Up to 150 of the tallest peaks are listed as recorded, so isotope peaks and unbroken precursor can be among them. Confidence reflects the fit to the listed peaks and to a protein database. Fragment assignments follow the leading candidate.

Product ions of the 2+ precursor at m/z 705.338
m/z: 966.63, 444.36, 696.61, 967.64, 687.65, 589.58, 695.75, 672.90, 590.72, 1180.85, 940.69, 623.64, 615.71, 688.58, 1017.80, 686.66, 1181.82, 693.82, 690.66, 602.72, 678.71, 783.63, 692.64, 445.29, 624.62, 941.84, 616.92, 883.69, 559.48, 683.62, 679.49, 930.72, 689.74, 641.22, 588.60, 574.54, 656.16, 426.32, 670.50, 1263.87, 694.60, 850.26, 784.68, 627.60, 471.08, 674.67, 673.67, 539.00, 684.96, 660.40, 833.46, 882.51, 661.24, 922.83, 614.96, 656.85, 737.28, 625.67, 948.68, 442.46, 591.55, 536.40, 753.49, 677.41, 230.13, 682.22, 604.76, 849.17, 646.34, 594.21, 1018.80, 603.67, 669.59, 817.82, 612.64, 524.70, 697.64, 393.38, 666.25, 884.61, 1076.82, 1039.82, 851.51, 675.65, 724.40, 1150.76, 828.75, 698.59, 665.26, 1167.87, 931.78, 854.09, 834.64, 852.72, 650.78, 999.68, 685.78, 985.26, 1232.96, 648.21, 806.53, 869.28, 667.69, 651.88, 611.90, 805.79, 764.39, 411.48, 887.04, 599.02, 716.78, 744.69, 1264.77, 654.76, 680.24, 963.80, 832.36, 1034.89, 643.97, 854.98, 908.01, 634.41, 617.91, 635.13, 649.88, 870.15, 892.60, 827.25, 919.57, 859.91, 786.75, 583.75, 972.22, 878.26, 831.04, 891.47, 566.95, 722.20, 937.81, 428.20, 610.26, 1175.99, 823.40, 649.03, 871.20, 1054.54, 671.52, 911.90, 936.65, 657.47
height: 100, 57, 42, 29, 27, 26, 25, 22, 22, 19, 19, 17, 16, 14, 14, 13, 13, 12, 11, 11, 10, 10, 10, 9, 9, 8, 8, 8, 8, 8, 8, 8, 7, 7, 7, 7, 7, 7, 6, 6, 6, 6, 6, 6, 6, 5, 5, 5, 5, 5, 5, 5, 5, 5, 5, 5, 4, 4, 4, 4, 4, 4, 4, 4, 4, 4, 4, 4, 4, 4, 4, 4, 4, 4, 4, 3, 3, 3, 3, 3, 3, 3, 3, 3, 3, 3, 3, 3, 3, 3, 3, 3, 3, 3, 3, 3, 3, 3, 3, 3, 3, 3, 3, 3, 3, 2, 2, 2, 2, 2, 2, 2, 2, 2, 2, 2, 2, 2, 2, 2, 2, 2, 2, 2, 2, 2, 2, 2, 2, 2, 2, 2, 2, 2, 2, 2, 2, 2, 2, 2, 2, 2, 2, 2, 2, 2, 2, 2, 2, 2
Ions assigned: 444.36 = y4, 559.48 = y5 +D, 783.63 = y7 +SH, 930.72 = y8 +F, 1017.80 = y9 +S, 1180.85 = y10 +Y, 393.38 = b3 +TQY, 627.60 = b5 +SF, 851.51 = b7 +SH, 966.63 = b8 +D, 1150.76 = b10 +PS, 1263.87 = b11 +L, 678.71 = y6-H2O, 999.68 = y9-H2O, 948.68 = b8-H2O, 445.29 = y4 13C, 784.68 = y7 13C, 931.78 = y8 13C, 967.64 = b8 13C, 1018.80 = y9 13C, 1181.82 = y10 13C, 1264.77 = b11 13C
Peptide: TQYSFSHDPSLK 99%
Elemental formula: C63H92N16O21
Matched intensity: 32%
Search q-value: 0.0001
Neutral mass: 1408.661 Da
Order taken from the database: T1-Q2, S6-H7, P9-S10

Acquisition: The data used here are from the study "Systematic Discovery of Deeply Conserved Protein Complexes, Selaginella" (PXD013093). Biological source: Selaginella moellendorffii. Conditions of this sample: run type: fraction series; material: green tissue; extract: native protein extract, size exclusion chromatography; fraction: SEC fraction 20. Protease for the digest: trypsin. Instrument: Orbitrap Fusion Lumos. MS2 resolution: low (0.5 m/z tolerance).